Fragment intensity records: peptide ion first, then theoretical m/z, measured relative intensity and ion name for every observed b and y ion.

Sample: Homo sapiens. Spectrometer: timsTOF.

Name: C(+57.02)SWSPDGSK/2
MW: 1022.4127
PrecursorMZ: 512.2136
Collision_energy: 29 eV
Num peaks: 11
234.1448 59 y_2
248.0699 29 b_2
291.1663 27 y_3
406.1932 82 y_4
434.1493 100 b_3
503.2460 94 y_5
521.1813 35 b_4
590.2780 33 y_6
733.2610 11 b_6
776.3574 76 y_7
863.3893 45 y_8

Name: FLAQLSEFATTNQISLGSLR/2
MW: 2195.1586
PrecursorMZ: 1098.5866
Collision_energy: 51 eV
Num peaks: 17
261.1598 80 b_2
432.2565 79 y_4
460.2554 27 b_4
545.3406 85 y_5
573.3395 35 b_5
632.3726 100 y_6
660.3715 26 b_6
745.4567 65 y_7
789.4141 74 b_7
873.5153 76 y_8
936.4825 47 b_8
987.5582 52 y_9
1007.5197 43 b_9
1088.6058 92 y_10
1108.5674 75 b_10
1189.6536 54 y_11
1260.6907 33 y_12

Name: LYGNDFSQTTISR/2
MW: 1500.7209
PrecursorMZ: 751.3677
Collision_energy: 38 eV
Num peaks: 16
277.1547 100 b_2
375.2350 64 y_3
448.2191 68 b_4
476.2827 62 y_4
563.2460 90 b_5
577.3304 100 y_5
705.3890 68 y_6
710.3144 60 b_6
792.4210 97 y_7
925.4050 42 b_8
939.4894 46 y_8
1026.4528 31 b_9
1054.5164 54 y_9
1168.5593 67 y_10
1225.5808 65 y_11
1388.6440 45 y_12

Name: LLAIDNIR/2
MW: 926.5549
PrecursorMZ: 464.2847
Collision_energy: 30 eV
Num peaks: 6
298.2125 78 b_3
402.2459 100 y_3
517.2729 75 y_4
630.3569 54 y_5
701.3940 61 y_6
814.4781 96 y_7

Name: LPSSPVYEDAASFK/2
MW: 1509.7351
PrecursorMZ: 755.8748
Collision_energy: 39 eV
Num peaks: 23
211.1441 44 b_2
294.1812 9 y_2
298.1761 26 b_3
381.2133 70 y_3
385.2082 73 b_4
452.2504 61 y_4
482.2609 34 b_5
523.2875 100 y_5
581.3293 89 b_6
638.3144 55 y_6
744.3926 15 b_7
767.3570 46 y_7
873.4352 25 b_8
930.4203 80 y_8
988.4622 13 b_9
1029.4888 44 y_9
1059.4993 21 b_10
1126.5415 92 y_10
1130.5364 19 b_11
1213.5735 34 y_11
1217.5685 31 b_12
1300.6056 38 y_12
1397.6583 27 y_13

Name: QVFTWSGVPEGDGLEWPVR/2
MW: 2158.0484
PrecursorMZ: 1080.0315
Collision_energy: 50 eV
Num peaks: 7
375.2027 85 b_3
476.2504 100 b_4
749.3617 76 b_6
806.3832 32 b_7
905.4516 86 b_8
1028.5160 66 y_9
1254.6113 26 y_11

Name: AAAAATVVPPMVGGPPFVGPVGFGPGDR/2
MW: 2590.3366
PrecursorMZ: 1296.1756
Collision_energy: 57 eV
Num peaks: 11
356.1928 100 b_5
501.2416 74 y_5
556.3090 44 b_7
655.3774 57 b_8
752.4301 65 b_9
958.4741 96 y_10
980.5234 35 b_11
1079.5918 45 b_12
1193.6348 43 b_14
1398.7164 36 y_14
1512.7594 22 y_16

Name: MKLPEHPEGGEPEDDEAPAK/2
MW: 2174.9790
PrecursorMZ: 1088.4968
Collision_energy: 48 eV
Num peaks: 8
315.2027 95 y_3
515.2824 100 y_5
599.3221 42 b_5
630.3093 86 y_6
736.3810 79 b_6
1019.4979 57 b_9
1205.5619 30 b_11
1214.5172 55 y_12

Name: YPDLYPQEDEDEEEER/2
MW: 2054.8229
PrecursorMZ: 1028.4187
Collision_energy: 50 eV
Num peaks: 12
376.1503 70 b_3
433.2041 52 y_3
489.2344 100 b_4
562.2467 38 y_4
652.2977 36 b_5
691.2893 37 y_5
749.3505 61 b_6
806.3163 29 y_6
935.3589 17 y_7
1006.4517 66 b_8
1050.3857 36 y_8
1404.5398 10 y_11